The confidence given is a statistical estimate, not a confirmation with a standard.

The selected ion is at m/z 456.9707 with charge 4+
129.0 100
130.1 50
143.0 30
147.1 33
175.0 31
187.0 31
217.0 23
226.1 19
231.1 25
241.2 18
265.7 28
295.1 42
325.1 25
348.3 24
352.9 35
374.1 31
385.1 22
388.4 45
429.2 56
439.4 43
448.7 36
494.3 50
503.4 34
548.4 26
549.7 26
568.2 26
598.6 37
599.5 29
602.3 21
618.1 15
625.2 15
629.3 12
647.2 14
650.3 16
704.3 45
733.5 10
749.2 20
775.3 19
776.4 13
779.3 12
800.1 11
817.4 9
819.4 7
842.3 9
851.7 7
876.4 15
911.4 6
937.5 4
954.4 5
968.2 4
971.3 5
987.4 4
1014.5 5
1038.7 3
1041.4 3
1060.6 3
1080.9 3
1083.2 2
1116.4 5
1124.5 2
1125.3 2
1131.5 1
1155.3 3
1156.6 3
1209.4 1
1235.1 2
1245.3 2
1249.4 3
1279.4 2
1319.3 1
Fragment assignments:
147.1	y_1 +K
704.3	y_6
352.9	y_6++
775.3	y_7 +A
388.4	y_7++
876.4	y_8 +T
503.4	y_9++ +E
568.2	y_10++ +E
1249.4	y_11 +D
625.2	y_11++
429.2	b_4
647.2	b_12++
129.0	y_1-H2O
231.1	y_2-NH3
987.4	y_9-H2O
143.0	a_2
548.4	a_5
Rank 1: LGEEFDEETADGRKTK
Estimated probability: 99%
Runners-up: -
Mods: none | Calculated monoisotopic mass: 1823.8537 Da | Error: -0.0 ppm | Intensity explained: 40% | Bond coverage: 9 of 15

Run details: Derived from Xenopus laevis. The sample: material: egg extract; extract: biotinylated H3.3 N-terminal tail peptide pull-down, streptavidin beads. Enzyme: trypsin. The spectra come from Orbitrap Fusion, and fragmentation was by HCD. Fragments were measured at unit resolution, so match them within 0.5 m/z.